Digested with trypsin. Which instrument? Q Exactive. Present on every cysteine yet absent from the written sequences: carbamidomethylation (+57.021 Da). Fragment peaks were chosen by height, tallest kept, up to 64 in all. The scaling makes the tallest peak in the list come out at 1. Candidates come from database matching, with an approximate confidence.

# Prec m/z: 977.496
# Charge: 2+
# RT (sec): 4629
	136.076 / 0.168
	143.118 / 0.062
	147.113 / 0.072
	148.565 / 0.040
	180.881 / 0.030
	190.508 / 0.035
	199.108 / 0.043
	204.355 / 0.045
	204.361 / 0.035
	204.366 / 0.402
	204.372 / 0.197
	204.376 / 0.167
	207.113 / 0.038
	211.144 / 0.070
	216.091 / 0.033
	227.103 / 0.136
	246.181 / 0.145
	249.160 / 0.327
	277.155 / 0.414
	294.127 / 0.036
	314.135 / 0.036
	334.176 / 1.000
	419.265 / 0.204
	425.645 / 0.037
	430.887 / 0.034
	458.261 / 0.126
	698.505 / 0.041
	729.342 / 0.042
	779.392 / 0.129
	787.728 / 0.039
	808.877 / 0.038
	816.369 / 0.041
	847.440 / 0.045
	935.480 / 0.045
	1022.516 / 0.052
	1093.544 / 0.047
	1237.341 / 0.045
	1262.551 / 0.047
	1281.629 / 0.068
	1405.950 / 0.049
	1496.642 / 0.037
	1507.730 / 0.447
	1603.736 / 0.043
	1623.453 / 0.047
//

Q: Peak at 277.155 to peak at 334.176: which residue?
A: A gap of 57.021 fits glycine (G), residue mass 57.021.

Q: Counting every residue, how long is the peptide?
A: Residues: 19.

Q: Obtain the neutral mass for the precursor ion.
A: By the relation M = (m/z − 1.00728) × 2, M is 1952.977 Da.

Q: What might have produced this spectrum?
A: LYGIPESTASGVSSFPDVK (prob. 99%)

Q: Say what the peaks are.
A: 136.08 Y immonium; 147.11 y1; 199.11 int. PE-CO; 211.14 int. IP; 227.10 int. PE; 246.18 y2; 249.16 a2; 277.16 b2; 314.14 int. PES; 334.18 b3; 458.26 y4; 779.39 y7; 935.48 y9; 1022.52 y10; 1093.54 y11; 1281.63 y13; 1507.73 y15

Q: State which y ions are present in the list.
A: y1, y2, y4, y7, y9, y10, y11, y13 and y15.

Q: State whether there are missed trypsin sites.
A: None present.

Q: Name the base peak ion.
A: m/z 334.176 corresponds to b3, i.e. the first 3 residues (LYG), charge 1+.

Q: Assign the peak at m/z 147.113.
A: m/z 147.113 corresponds to y1, i.e. the last residue (K), charge 1+.